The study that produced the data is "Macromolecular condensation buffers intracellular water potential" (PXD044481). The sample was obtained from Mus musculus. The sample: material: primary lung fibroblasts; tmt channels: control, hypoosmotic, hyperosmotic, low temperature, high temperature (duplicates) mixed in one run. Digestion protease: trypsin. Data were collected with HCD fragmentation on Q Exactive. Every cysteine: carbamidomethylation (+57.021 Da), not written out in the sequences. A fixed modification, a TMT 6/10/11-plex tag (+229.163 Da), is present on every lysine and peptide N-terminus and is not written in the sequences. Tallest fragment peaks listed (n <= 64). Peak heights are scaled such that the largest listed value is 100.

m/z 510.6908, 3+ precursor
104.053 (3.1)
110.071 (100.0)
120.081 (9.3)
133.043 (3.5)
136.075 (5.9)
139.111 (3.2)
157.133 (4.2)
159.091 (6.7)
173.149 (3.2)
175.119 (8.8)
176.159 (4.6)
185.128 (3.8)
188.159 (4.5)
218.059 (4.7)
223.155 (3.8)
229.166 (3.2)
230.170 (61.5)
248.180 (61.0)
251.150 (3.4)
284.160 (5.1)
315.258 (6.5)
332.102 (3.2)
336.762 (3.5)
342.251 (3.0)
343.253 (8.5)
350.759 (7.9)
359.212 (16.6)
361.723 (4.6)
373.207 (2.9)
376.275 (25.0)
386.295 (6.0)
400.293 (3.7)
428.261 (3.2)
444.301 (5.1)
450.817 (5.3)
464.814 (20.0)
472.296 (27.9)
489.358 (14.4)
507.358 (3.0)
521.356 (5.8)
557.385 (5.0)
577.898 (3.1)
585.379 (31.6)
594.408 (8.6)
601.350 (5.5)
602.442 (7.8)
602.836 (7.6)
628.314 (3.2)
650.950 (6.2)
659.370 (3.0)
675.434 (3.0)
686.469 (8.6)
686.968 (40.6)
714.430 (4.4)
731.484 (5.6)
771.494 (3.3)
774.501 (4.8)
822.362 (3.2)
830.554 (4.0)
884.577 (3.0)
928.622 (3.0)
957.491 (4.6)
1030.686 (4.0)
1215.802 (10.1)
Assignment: IKVEILK
Estimated probability: 99%
Could also be: -
PTMs: only the fixed ones; Chemical formula: C64[13C]12H135N12[15N]3O16; Monoisotopic mass: 1529.0525 Da; Intensity explained: 28%; Source protein: Armadillo repeat-containing X-linked protein 2 (Armcx2, Q6A058); Protein positions: 676-682
Fragment matches: {"cleaved tag": 230.170, "y1": 376.275, "b4²⁺": 464.814, "y2": 489.358, "y6²⁺": 594.408, "b1": 343.253, "b2²⁺": 350.759, "y3": 602.442, "a1": 315.258, "b5²⁺": 521.356, "y4": 731.484, "y5": 830.554, "b3²⁺": 400.293, "b6²⁺": 577.898, "b4": 928.622}